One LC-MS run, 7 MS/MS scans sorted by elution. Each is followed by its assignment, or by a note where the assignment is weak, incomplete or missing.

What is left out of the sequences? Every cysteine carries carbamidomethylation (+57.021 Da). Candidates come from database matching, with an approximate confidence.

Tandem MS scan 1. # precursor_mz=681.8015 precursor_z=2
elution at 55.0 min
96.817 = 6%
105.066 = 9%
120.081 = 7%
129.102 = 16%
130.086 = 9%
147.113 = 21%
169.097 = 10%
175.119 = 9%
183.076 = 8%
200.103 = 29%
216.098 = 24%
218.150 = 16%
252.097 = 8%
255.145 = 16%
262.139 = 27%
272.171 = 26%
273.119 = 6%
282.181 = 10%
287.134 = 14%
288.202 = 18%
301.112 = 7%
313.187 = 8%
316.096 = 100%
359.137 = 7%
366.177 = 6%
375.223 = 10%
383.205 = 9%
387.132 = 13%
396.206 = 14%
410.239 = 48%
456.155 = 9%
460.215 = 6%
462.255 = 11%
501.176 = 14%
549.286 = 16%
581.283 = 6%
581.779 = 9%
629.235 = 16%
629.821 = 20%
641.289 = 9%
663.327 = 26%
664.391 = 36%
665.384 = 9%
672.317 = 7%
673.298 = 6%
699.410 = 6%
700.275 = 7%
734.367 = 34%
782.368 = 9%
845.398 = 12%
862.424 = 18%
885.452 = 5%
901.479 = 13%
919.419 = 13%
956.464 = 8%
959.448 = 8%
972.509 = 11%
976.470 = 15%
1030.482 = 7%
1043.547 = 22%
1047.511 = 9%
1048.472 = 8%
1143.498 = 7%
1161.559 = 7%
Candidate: [Gln->pyro-Glu]-QGM[Oxidation]ANQANSSIDK
How sure: firm, 99%
Formula: C53H87N17O23S
Calculated monoisotopic mass: 1361.5881 Da
Fragment assignments:
96.817 = 6% = ?
105.066 = 9% = ?
120.081 = 7% = ?
129.102 = 16% = y1-H2O
130.086 = 9% = y1-NH3
147.113 = 21% = y1
169.097 = 10% = ?
175.119 = 9% = ?
183.076 = 8% = ?
200.103 = 29% = internal QA
216.098 = 24% = ?
218.150 = 16% = ?
252.097 = 8% = b3-CH4SO
255.145 = 16% = ?
262.139 = 27% = y2
272.171 = 26% = ?
273.119 = 6% = internal ANS
282.181 = 10% = ?
287.134 = 14% = ?
288.202 = 18% = ?
301.112 = 7% = ?
313.187 = 8% = ?
316.096 = 100% = b3
359.137 = 7% = a4
366.177 = 6% = ?
375.223 = 10% = y3
383.205 = 9% = ?
387.132 = 13% = b4
396.206 = 14% = ?
410.239 = 48% = ?
456.155 = 9% = ?
460.215 = 6% = ?
462.255 = 11% = y4
501.176 = 14% = b5
549.286 = 16% = y5
581.283 = 6% = ?
581.779 = 9% = ?
629.235 = 16% = b6
629.821 = 20% = ?
641.289 = 9% = ?
663.327 = 26% = y6
664.391 = 36% = ?
665.384 = 9% = ?
672.317 = 7% = ?
673.298 = 6% = ?
699.410 = 6% = ?
700.275 = 7% = b7
734.367 = 34% = y7
782.368 = 9% = ?
845.398 = 12% = y8-NH3
862.424 = 18% = y8
885.452 = 5% = ?
901.479 = 13% = ?
919.419 = 13% = ?
956.464 = 8% = ?
959.448 = 8% = y9-NH3
972.509 = 11% = ?
976.470 = 15% = y9
1030.482 = 7% = y10-NH3
1043.547 = 22% = ?
1047.511 = 9% = y10
1048.472 = 8% = ?
1143.498 = 7% = ?
1161.559 = 7% = ?

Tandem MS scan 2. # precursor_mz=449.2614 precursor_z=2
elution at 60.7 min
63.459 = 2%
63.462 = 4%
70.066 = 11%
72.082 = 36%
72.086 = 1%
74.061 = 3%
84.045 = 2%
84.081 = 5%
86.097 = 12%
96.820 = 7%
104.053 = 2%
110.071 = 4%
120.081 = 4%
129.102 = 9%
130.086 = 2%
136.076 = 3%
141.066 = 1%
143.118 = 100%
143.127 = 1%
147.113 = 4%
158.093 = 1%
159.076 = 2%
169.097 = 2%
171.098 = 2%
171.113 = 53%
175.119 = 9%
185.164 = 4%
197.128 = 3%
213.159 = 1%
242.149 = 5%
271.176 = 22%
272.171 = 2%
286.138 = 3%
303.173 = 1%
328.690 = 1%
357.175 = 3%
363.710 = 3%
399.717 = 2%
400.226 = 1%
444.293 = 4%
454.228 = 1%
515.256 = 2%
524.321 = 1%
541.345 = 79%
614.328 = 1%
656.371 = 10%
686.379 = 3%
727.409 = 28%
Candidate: AVADPAVVR
How sure: firm, 99%
Formula: C39H68N12O12
Calculated monoisotopic mass: 896.5080 Da
Fragment assignments:
63.459 = 2% = ?
63.462 = 4% = ?
70.066 = 11% = Imm-P
72.082 = 36% = Imm-V
72.086 = 1% = ?
74.061 = 3% = ?
84.045 = 2% = ?
84.081 = 5% = ?
86.097 = 12% = ?
96.820 = 7% = ?
104.053 = 2% = ?
110.071 = 4% = ?
120.081 = 4% = ?
129.102 = 9% = ?
130.086 = 2% = ?
136.076 = 3% = ?
141.066 = 1% = ?
143.118 = 100% = a2
143.127 = 1% = ?
147.113 = 4% = ?
158.093 = 1% = y1-NH3
159.076 = 2% = ?
169.097 = 2% = internal PA
171.098 = 2% = ?
171.113 = 53% = b2
175.119 = 9% = y1
185.164 = 4% = ?
197.128 = 3% = ?
213.159 = 1% = ?
242.149 = 5% = b3
271.176 = 22% = y5++
272.171 = 2% = ?
286.138 = 3% = internal VAD
303.173 = 1% = ?
328.690 = 1% = y6++
357.175 = 3% = b4
363.710 = 3% = ?
399.717 = 2% = ?
400.226 = 1% = ?
444.293 = 4% = y4
454.228 = 1% = b5
515.256 = 2% = ?
524.321 = 1% = y5-NH3
541.345 = 79% = y5
614.328 = 1% = ?
656.371 = 10% = y6
686.379 = 3% = ?
727.409 = 28% = y7

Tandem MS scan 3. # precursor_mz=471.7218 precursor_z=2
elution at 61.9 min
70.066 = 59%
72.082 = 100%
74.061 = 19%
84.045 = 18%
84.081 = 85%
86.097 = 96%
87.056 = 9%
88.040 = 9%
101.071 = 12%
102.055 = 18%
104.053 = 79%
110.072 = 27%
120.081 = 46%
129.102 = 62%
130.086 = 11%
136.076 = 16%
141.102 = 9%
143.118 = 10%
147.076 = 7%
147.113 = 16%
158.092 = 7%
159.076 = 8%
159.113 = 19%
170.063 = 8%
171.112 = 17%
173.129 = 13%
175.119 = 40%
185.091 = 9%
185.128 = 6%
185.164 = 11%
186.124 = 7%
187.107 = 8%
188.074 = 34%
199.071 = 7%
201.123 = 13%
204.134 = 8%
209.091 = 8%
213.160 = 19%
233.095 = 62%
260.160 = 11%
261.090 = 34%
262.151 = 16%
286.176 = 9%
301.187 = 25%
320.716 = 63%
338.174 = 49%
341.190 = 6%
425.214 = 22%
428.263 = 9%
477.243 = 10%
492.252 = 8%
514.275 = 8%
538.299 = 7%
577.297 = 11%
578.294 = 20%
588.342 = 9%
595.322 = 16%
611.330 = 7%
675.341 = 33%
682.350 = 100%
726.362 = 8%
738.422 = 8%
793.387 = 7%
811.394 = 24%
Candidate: MESGLYSR
How sure: firm, 99%
Formula: C39H63N11O14S
Calculated monoisotopic mass: 941.4277 Da
Fragment assignments:
70.066 = 59% = ?
72.082 = 100% = ?
74.061 = 19% = ?
84.045 = 18% = Imm-E-H2O
84.081 = 85% = ?
86.097 = 96% = Imm-L/I
87.056 = 9% = ?
88.040 = 9% = ?
101.071 = 12% = ?
102.055 = 18% = Imm-E
104.053 = 79% = Imm-M
110.072 = 27% = ?
120.081 = 46% = ?
129.102 = 62% = ?
130.086 = 11% = ?
136.076 = 16% = Imm-Y
141.102 = 9% = ?
143.118 = 10% = ?
147.076 = 7% = ?
147.113 = 16% = ?
158.092 = 7% = y1-NH3
159.076 = 8% = ?
159.113 = 19% = ?
170.063 = 8% = ?
171.112 = 17% = ?
173.129 = 13% = ?
175.119 = 40% = y1
185.091 = 9% = ?
185.128 = 6% = ?
185.164 = 11% = ?
186.124 = 7% = ?
187.107 = 8% = ?
188.074 = 34% = ?
199.071 = 7% = ?
201.123 = 13% = ?
204.134 = 8% = ?
209.091 = 8% = ?
213.160 = 19% = ?
233.095 = 62% = a2
260.160 = 11% = ?
261.090 = 34% = b2
262.151 = 16% = y2
286.176 = 9% = ?
301.187 = 25% = ?
320.716 = 63% = ?
338.174 = 49% = ?
341.190 = 6% = ?
425.214 = 22% = y3
428.263 = 9% = ?
477.243 = 10% = ?
492.252 = 8% = ?
514.275 = 8% = ?
538.299 = 7% = y4
577.297 = 11% = ?
578.294 = 20% = y5-NH3
588.342 = 9% = ?
595.322 = 16% = y5
611.330 = 7% = ?
675.341 = 33% = ?
682.350 = 100% = y6
726.362 = 8% = ?
738.422 = 8% = ?
793.387 = 7% = y7-H2O
811.394 = 24% = y7

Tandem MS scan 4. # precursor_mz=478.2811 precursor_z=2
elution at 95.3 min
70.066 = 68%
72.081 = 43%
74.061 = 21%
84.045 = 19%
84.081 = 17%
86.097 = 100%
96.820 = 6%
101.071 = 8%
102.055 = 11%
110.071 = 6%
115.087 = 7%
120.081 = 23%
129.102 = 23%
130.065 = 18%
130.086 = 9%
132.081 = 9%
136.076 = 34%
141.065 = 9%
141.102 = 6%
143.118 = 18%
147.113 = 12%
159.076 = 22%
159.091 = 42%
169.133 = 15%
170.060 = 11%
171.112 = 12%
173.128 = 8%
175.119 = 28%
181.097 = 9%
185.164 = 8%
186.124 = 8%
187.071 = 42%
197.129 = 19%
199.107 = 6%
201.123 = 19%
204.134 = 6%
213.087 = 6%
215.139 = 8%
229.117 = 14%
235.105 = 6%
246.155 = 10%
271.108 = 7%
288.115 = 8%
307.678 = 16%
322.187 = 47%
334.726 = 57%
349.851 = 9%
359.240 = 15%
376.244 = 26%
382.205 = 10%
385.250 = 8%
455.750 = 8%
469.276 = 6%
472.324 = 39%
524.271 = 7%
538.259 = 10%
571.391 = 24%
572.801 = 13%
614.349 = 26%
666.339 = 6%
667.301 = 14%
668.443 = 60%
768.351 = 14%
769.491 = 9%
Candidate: GETPVLLAR
How sure: firm, 99%
Formula: C42H74N12O13
Calculated monoisotopic mass: 954.5498 Da
Fragment assignments:
70.066 = 68% = Imm-P
72.081 = 43% = Imm-V
74.061 = 21% = Imm-T
84.045 = 19% = Imm-E-H2O
84.081 = 17% = ?
86.097 = 100% = Imm-L/I
96.820 = 6% = ?
101.071 = 8% = ?
102.055 = 11% = Imm-E
110.071 = 6% = ?
115.087 = 7% = ?
120.081 = 23% = ?
129.102 = 23% = ?
130.065 = 18% = ?
130.086 = 9% = ?
132.081 = 9% = ?
136.076 = 34% = ?
141.065 = 9% = ?
141.102 = 6% = ?
143.118 = 18% = ?
147.113 = 12% = ?
159.076 = 22% = a2
159.091 = 42% = ?
169.133 = 15% = internal PV-CO
170.060 = 11% = ?
171.112 = 12% = internal TP-CO
173.128 = 8% = ?
175.119 = 28% = y1
181.097 = 9% = internal TP-H2O
185.164 = 8% = ?
186.124 = 8% = ?
187.071 = 42% = b2
197.129 = 19% = internal PV
199.107 = 6% = internal TP
201.123 = 19% = ?
204.134 = 6% = ?
213.087 = 6% = ?
215.139 = 8% = ?
229.117 = 14% = ?
235.105 = 6% = ?
246.155 = 10% = y2
271.108 = 7% = ?
288.115 = 8% = b3
307.678 = 16% = ?
322.187 = 47% = ?
334.726 = 57% = y6++
349.851 = 9% = ?
359.240 = 15% = y3
376.244 = 26% = y7-H2O++
382.205 = 10% = ?
385.250 = 8% = y7++
455.750 = 8% = ?
469.276 = 6% = p-H2O++
472.324 = 39% = y4
524.271 = 7% = ?
538.259 = 10% = ?
571.391 = 24% = y5
572.801 = 13% = ?
614.349 = 26% = ?
666.339 = 6% = ?
667.301 = 14% = ?
668.443 = 60% = y6
768.351 = 14% = ?
769.491 = 9% = y7

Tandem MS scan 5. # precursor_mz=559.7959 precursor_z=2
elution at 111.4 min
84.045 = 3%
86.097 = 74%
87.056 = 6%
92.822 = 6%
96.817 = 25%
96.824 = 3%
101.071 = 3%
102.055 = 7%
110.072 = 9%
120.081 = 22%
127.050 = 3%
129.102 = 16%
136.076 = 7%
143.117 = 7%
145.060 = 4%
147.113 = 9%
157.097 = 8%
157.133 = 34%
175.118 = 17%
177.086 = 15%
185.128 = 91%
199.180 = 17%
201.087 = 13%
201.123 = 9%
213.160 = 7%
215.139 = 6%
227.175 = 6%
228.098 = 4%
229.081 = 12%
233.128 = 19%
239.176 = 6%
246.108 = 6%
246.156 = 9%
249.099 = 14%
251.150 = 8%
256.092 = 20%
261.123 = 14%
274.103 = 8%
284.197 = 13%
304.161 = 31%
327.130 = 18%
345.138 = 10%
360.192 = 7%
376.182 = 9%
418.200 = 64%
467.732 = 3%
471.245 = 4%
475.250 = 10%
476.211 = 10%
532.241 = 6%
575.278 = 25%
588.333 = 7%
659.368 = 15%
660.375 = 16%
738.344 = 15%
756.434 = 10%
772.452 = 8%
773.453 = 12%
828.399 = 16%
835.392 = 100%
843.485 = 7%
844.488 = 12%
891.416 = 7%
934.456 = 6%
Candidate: ALVPYVGDER
How sure: firm, 99%
Formula: C50H79N13O16
Calculated monoisotopic mass: 1117.5768 Da
Fragment assignments:
84.045 = 3% = Imm-E-H2O
86.097 = 74% = Imm-L/I
87.056 = 6% = ?
92.822 = 6% = ?
96.817 = 25% = ?
96.824 = 3% = ?
101.071 = 3% = ?
102.055 = 7% = Imm-E
110.072 = 9% = ?
120.081 = 22% = ?
127.050 = 3% = ?
129.102 = 16% = internal VG-CO
136.076 = 7% = Imm-Y
143.117 = 7% = ?
145.060 = 4% = ?
147.113 = 9% = ?
157.097 = 8% = internal VG
157.133 = 34% = a2
175.118 = 17% = y1
177.086 = 15% = ?
185.128 = 91% = b2
199.180 = 17% = ?
201.087 = 13% = ?
201.123 = 9% = ?
213.160 = 7% = internal LV
215.139 = 6% = ?
227.175 = 6% = ?
228.098 = 4% = ?
229.081 = 12% = ?
233.128 = 19% = internal PY-CO
239.176 = 6% = ?
246.108 = 6% = ?
246.156 = 9% = ?
249.099 = 14% = ?
251.150 = 8% = ?
256.092 = 20% = ?
261.123 = 14% = internal PY
274.103 = 8% = ?
284.197 = 13% = b3
304.161 = 31% = y2
327.130 = 18% = ?
345.138 = 10% = ?
360.192 = 7% = internal VPY
376.182 = 9% = ?
418.200 = 64% = y7++
467.732 = 3% = y8++
471.245 = 4% = ?
475.250 = 10% = ?
476.211 = 10% = y4
532.241 = 6% = internal PYVGD
575.278 = 25% = y5
588.333 = 7% = ?
659.368 = 15% = ?
660.375 = 16% = ?
738.344 = 15% = y6
756.434 = 10% = ?
772.452 = 8% = ?
773.453 = 12% = ?
828.399 = 16% = ?
835.392 = 100% = y7
843.485 = 7% = ?
844.488 = 12% = ?
891.416 = 7% = ?
934.456 = 6% = y8

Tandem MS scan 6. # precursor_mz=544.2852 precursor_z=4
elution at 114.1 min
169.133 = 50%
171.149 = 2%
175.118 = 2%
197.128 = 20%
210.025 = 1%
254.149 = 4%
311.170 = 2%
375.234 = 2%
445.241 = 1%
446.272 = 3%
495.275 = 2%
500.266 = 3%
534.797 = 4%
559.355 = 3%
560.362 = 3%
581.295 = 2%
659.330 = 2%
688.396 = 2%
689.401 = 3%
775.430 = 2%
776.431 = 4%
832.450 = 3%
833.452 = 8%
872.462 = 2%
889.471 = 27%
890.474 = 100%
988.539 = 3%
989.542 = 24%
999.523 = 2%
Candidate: VVAYHEVGHAIVGHLM[Oxidation]PGGSK
How sure: tentative, 60%
Alternatives: other, tentative, 40%
Fragment assignments:
169.133 = 50% = ?
171.149 = 2% = a2
175.118 = 2% = ?
197.128 = 20% = ?
210.025 = 1% = ?
254.149 = 4% = ?
311.170 = 2% = ?
375.234 = 2% = ?
445.241 = 1% = y5
446.272 = 3% = ?
495.275 = 2% = ?
500.266 = 3% = ?
534.797 = 4% = ?
559.355 = 3% = ?
560.362 = 3% = ?
581.295 = 2% = y17+++
659.330 = 2% = y19+++
688.396 = 2% = ?
689.401 = 3% = ?
775.430 = 2% = ?
776.431 = 4% = ?
832.450 = 3% = ?
833.452 = 8% = ?
872.462 = 2% = ?
889.471 = 27% = ?
890.474 = 100% = ?
988.539 = 3% = ?
989.542 = 24% = ?
999.523 = 2% = ?

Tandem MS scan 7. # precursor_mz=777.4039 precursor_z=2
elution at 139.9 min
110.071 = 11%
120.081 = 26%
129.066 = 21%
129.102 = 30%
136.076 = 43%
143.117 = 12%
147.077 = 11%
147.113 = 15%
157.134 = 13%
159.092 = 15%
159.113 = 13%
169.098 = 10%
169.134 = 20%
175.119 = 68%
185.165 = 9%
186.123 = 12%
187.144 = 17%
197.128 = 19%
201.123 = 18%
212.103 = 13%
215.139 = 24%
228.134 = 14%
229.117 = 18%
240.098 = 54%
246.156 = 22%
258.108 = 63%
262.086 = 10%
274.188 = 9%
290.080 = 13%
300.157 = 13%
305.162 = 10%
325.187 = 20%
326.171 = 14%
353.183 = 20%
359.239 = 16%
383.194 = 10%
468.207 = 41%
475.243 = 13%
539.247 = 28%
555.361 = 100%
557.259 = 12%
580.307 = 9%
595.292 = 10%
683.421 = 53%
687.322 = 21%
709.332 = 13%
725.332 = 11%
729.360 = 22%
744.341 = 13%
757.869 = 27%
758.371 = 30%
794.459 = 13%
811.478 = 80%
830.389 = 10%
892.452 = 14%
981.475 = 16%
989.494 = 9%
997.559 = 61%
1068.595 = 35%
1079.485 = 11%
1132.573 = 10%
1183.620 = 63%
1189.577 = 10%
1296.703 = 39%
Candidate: EQIDAWQQPVLAR
How sure: firm, 99%
Formula: C69H108N20O21
Calculated monoisotopic mass: 1552.7998 Da
Fragment assignments:
110.071 = 11% = ?
120.081 = 26% = ?
129.066 = 21% = ?
129.102 = 30% = ?
136.076 = 43% = ?
143.117 = 12% = ?
147.077 = 11% = ?
147.113 = 15% = ?
157.134 = 13% = ?
159.092 = 15% = Imm-W
159.113 = 13% = ?
169.098 = 10% = ?
169.134 = 20% = internal PV-CO
175.119 = 68% = y1
185.165 = 9% = ?
186.123 = 12% = ?
187.144 = 17% = ?
197.128 = 19% = internal PV
201.123 = 18% = internal ID-CO
212.103 = 13% = ?
215.139 = 24% = ?
228.134 = 14% = ?
229.117 = 18% = internal ID
240.098 = 54% = b2-H2O
246.156 = 22% = y2
258.108 = 63% = b2
262.086 = 10% = ?
274.188 = 9% = ?
290.080 = 13% = ?
300.157 = 13% = internal IDA
305.162 = 10% = ?
325.187 = 20% = internal QPV
326.171 = 14% = ?
353.183 = 20% = b3-H2O
359.239 = 16% = y3
383.194 = 10% = ?
468.207 = 41% = b4-H2O
475.243 = 13% = ?
539.247 = 28% = b5-H2O
555.361 = 100% = y5
557.259 = 12% = b5
580.307 = 9% = ?
595.292 = 10% = ?
683.421 = 53% = y6
687.322 = 21% = ?
709.332 = 13% = ?
725.332 = 11% = b6-H2O
729.360 = 22% = ?
744.341 = 13% = ?
757.869 = 27% = ?
758.371 = 30% = ?
794.459 = 13% = y7-NH3
811.478 = 80% = y7
830.389 = 10% = ?
892.452 = 14% = ?
981.475 = 16% = ?
989.494 = 9% = ?
997.559 = 61% = y8
1068.595 = 35% = y9
1079.485 = 11% = b9-NH3
1132.573 = 10% = ?
1183.620 = 63% = y10
1189.577 = 10% = ?
1296.703 = 39% = y11

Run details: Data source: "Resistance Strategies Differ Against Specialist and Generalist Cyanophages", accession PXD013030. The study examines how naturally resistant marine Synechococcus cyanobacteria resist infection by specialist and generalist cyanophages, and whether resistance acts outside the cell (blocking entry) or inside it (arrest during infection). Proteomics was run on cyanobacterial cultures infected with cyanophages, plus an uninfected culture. Conditions of this sample: organism: Synechococcus; treatment: cyanophage infection. The protease here was trypsin. Instrument = Q Exactive; fragmentation = HCD.